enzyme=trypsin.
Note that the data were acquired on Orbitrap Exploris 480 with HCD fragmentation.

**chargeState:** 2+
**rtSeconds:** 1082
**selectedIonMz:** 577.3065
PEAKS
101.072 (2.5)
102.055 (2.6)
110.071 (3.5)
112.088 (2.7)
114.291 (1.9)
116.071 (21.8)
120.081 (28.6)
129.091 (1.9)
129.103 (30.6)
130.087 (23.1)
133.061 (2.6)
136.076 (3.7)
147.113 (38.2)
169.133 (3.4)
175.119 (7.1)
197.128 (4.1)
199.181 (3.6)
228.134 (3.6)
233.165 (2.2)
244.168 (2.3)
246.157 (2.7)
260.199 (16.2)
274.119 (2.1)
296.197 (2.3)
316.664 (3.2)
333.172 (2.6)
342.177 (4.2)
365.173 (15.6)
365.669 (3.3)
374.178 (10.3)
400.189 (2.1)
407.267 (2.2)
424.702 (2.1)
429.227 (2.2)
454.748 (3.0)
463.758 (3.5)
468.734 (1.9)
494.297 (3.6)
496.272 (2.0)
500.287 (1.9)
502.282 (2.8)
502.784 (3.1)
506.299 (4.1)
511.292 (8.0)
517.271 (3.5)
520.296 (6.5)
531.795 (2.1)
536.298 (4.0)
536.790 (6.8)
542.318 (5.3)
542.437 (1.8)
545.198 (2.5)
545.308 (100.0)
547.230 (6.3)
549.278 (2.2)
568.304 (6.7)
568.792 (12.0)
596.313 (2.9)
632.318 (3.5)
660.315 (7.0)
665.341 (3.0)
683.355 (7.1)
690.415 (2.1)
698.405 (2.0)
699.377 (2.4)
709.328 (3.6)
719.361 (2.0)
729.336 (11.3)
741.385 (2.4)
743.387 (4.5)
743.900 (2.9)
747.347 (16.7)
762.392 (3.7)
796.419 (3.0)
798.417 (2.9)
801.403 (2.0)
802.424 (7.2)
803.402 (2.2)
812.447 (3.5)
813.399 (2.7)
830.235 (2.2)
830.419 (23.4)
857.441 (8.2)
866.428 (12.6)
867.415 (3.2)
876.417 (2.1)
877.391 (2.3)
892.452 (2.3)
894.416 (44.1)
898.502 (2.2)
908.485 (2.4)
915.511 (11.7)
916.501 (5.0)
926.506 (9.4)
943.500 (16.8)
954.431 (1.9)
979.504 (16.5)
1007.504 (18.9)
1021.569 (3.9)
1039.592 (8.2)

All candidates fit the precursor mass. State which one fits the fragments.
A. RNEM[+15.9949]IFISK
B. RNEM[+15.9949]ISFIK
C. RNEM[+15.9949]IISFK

Selected: B, RNEM[+15.9949]ISFIK. Matched b and y ion counts: 7 for A, 11 for B and 7 for C.

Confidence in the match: confident
Annotated peaks: 147.113: y1, 260.199: y2, 407.267: y3, 494.297: y4, 547.230: b4, 274.119: b4^2, 660.315: b5, 747.347: b6, 374.178: b6^2, 894.416: b7, 1007.504: b8, 129.103: y1-18, 130.087: y1-17, 866.428: y7-17, 979.504: y8-18, 596.313: b5-64, 729.336: b6-18, 365.173: b6-18^2, 830.419: b7-64, 877.391: b7-17, 943.500: b8-64, 632.318: a5, 545.308: precursor-64^2, 568.304: precursor-18^2, 568.792: precursor-17^2, 102.055: imm(E), 112.088: imm(R-17), 120.081: imm(F)